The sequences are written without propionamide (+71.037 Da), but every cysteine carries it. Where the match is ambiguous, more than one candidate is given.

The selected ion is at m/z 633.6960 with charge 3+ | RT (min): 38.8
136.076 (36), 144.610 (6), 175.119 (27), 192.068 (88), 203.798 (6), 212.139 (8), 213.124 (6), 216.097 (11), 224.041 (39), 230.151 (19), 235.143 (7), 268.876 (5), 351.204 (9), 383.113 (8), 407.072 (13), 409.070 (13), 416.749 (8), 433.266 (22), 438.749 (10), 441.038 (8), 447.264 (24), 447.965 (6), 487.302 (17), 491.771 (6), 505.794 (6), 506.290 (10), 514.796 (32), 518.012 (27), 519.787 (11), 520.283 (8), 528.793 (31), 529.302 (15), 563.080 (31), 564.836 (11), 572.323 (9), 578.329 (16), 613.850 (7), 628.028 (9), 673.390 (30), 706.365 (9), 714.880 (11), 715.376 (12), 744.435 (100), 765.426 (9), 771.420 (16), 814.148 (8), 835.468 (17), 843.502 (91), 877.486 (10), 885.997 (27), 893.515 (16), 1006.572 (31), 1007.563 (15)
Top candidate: KTKLGIDHYVASVNVVR
Confidence: 99%
Modified residues: none
Backbone bonds with an ion: 11 of 16
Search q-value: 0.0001
Interpreted peaks: 744.435 (y7) | 843.502 (y8) | 136.076 (imm. Y) | 528.793 (b9^2) | 1006.572 (y9) | 673.390 (y6) | 885.997 (y16^2) | 175.119 (y1) | 447.264 (b8^2) | 230.151 (b2) | 835.468 (y15^2) | 487.302 (y4) | 893.515 (b8) | 771.420 (y14^2) | 578.329 (b10^2) | 715.376 (y13^2 isotope) | 714.880 (y13^2) | 519.787 (b9-H2O^2) | 438.749 (b8-NH3^2) | 877.486 (y16-NH3^2) | 572.323 (y10^2) | 628.028 (p-NH3^3) | 706.365 (y13-NH3^2) | 212.139 (b2-H2O) | 520.283 (b9-NH3^2) | 613.850 (b11^2) | 213.124 (b2-NH3)

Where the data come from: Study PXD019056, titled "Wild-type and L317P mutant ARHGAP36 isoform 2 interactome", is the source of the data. Organism: Mus musculus. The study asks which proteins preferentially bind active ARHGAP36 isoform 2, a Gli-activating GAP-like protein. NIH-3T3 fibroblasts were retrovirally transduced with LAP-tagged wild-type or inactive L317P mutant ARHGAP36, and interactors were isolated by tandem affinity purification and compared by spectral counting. Recorded for this sample: strain: NIH-3T3; material: fibroblast cells; treatment: retroviral transduction of ARHGAP36-LAP; time: 24 hours after transduction; medium: DMEM with 10% calf serum; extract: LAP tandem affinity purification (anti-GFP and S-protein beads), on-bead digest. Cleavage enzyme: trypsin.